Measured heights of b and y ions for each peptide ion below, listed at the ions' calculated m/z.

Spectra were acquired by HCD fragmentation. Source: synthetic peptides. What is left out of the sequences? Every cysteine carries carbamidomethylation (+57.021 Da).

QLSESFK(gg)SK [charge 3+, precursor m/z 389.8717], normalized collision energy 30
147.113=290 <y1>,234.145=899 <y2>,238.645=20 <y3^2+>,242.150=160 <b2>,
329.182=70 <b3>,355.695=20 <y5^2+>,458.225=50 <b4>,476.283=999 <y3>,
545.257=70 <b5>,623.351=310 <y4>,710.383=460 <y5>,839.426=40 <y6>,
926.458=40 <y7>

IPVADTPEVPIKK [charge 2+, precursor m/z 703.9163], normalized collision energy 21
147.113=60 <y1>,211.144=130 <b2>,275.208=50 <y2>,310.213=110 <b3>,
381.250=90 <b4>,485.345=240 <y4>,496.277=160 <b5>,584.413=50 <y5>,
597.324=130 <b6>,598.848=120 <y11^2+>,647.374=999 <y12^2+>,694.377=60 <b7>,
810.508=190 <y7>,823.420=60 <b8>,911.556=150 <y8>,922.488=180 <b9>,
1026.583=130 <y9>,1097.620=170 <y10>,1132.625=70 <b11>,1196.688=130 <y11>,
1260.720=30 <b12>,1293.741=10 <y12>

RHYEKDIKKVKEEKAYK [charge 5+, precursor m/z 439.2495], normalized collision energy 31
147.113=320 <y1>,147.587=120 <b2^2+>,229.119=50 <b3^2+>,255.158=30 <y4^2+>,
277.137=60 <b6^3+>,293.640=80 <b4^2+>,294.167=310 <b2>,310.176=140 <y2>,
319.679=50 <y5^2+>,357.530=70 <b8^3+>,357.688=110 <b5^2+>,374.889=40 <y9^3+>,
381.213=190 <y3>,384.200=40 <y6^2+>,400.228=90 <b9^3+>,415.201=999 <b6^2+>,
417.587=60 <y10^3+>,433.251=110 <b10^3+>,448.248=110 <y7^2+>,455.282=460 <y11^3+>,
457.231=90 <b3>,471.743=60 <b7^2+>,475.949=30 <b11^3+>,493.624=30 <y12^3+>,
497.782=130 <y8^2+>,509.308=70 <y4>,518.963=50 <b12^3+>,535.791=70 <b8^2+>,
536.322=60 <y13^3+>,561.830=290 <y9^2+>,561.977=30 <b13^3+>,579.337=40 <y14^3+>,
586.273=180 <b4>,599.838=20 <b9^2+>,604.676=20 <b14^3+>,625.877=140 <y10^2+>,
628.355=30 <b15^3+>,633.691=30 <y15^3+>,638.351=40 <y5>,714.368=30 <b5>,
739.932=20 <y12^2+>,767.393=80 <y6>,829.395=90 <b6>,895.488=50 <y7>,
942.479=30 <b7>,994.557=30 <y8>

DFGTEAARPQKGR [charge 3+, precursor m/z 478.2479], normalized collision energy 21
263.103=130 <b2>,320.124=30 <b3>,371.228=10 <y6^2+>,406.746=30 <y7^2+>,
421.172=20 <b4>,442.265=80 <y8^2+>,506.786=150 <y9^2+>,557.310=110 <y10^2+>,
585.821=999 <y11^2+>

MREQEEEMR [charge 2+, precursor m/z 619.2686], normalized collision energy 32
175.119=375 <y1>,306.159=999 <y2>,435.202=125 <y3>,553.748=125 <y8^2+>,
674.293=125 <b5>,803.335=375 <b6>,821.346=125 <y6>,932.378=874 <b7>,
950.388=375 <y7>,1063.418=250 <b8>

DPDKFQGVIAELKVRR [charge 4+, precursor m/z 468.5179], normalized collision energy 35
175.119=160 <y1>,213.087=60 <b2>,279.695=20 <y4^2+>,291.187=10 <y7^3+>,
328.114=40 <b3>,328.882=60 <y8^3+>,336.237=210 <y5^2+>,394.682=20 <b7^2+>,
400.759=140 <y6^2+>,430.288=20 <y3>,436.277=859 <y7^2+>,456.209=20 <b4>,
492.819=999 <y8^2+>,515.319=50 <y13^3+>,542.353=100 <y9^2+>,553.662=80 <y14^3+>,
558.383=20 <y4>,570.864=350 <y10^2+>,586.012=30 <y15^3+>,603.277=10 <b5>,
634.893=100 <y11^2+>,708.428=140 <y12^2+>,788.357=50 <b7>,887.426=10 <b8>

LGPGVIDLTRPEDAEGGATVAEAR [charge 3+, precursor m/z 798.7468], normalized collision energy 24
171.113=22 <b2>,246.156=44 <y2>,325.187=44 <b4>,424.255=230 <b5>,
446.236=33 <y4>,511.803=22 <b10^2+>,537.340=77 <b6>,545.304=22 <y5>,
646.352=55 <y6>,652.366=33 <b7>,682.364=22 <b13^2+>,686.821=77 <y14^2+>,
717.389=11 <y7>,717.883=11 <b14^2+>,764.871=77 <y15^2+>,765.451=22 <b8>,
774.410=33 <y8>,782.404=44 <b15^2+>,810.915=22 <b16^2+>,815.395=165 <y16^2+>,
831.432=88 <y9>,866.498=11 <b9>,871.937=187 <y17^2+>,874.944=22 <b18^2+>,
929.451=549 <y18^2+>,960.474=22 <y10>,985.993=999 <y19^2+>,1022.599=33 <b10>,
1031.512=33 <y11>,1035.527=110 <y20^2+>,1064.037=143 <y21^2+>,1112.564=66 <y22^2+>,
1141.075=44 <y23^2+>,1146.539=22 <y12>,1372.634=22 <y14>

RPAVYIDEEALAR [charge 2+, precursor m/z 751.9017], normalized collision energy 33
175.119=929 <y1>,246.156=80 <y2>,254.161=120 <b2>,325.198=50 <b3>,
359.240=60 <y3>,408.224=30 <b7^2+>,424.267=60 <b4>,430.277=490 <y4>,
472.745=60 <b8^2+>,537.267=210 <b9^2+>,559.320=300 <y5>,572.785=120 <b10^2+>,
587.330=50 <b5>,673.851=70 <y12^2+>,688.362=999 <y6>,700.414=110 <b6>,
803.389=150 <y7>,815.441=789 <b7>,916.473=140 <y8>,944.484=220 <b8>,
1073.526=290 <b9>,1079.537=230 <y9>,1144.563=310 <b10>,1178.605=110 <y10>,
1249.642=160 <y11>,1257.647=110 <b11>,1328.684=190 <b12>,1346.695=609 <y12>

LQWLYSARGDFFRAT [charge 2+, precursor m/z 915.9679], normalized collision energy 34
242.150=999 <b2>,347.204=32 <y3>,428.229=483 <b3>,494.272=64 <y4>,
541.313=97 <b4>,641.341=709 <y5>,702.357=32 <y12^2+>,795.397=97 <y13^2+>,
813.389=161 <y7>,820.920=451 <b13^2+>,856.439=97 <b14^2+>,859.426=64 <y14^2+>,
1018.547=64 <b8>,1190.595=548 <b10>

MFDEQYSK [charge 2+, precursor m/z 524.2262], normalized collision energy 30
147.113=130 <y1>,234.145=110 <y2>,279.116=100 <b2>,394.143=30 <b3>,
397.208=140 <y3>,458.706=50 <y7^2+>,525.267=80 <y4>,654.309=210 <y5>,
769.336=999 <y6>,916.405=769 <y7>

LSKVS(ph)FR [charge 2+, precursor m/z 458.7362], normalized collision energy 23
175.119=160 <y1>,201.123=330 <b2>,322.187=450 <y2>,329.218=150 <b3>,
358.678=829 <y5^2+>,402.194=999 <y6^2+>,428.287=200 <b4>,489.186=270 <y3>,
588.254=260 <y4>,595.285=60 <b5>,716.349=380 <y5>,803.381=420 <y6>

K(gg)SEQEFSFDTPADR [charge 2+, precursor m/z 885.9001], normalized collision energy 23
175.119=400 <y1>,330.177=260 <b2>,458.236=999 <y4>,459.220=300 <b3>,
559.283=769 <y5>,587.278=240 <b4>,674.310=400 <y6>,716.321=410 <b5>,
821.379=380 <y7>,863.389=659 <b6>,908.411=819 <y8>,950.421=230 <b7>,
1055.479=659 <y9>,1097.490=250 <b8>,1184.522=819 <y10>,1212.517=450 <b9>,
1312.580=300 <y11>,1313.564=569 <b10>,1441.623=380 <y12>,1528.655=140 <y13>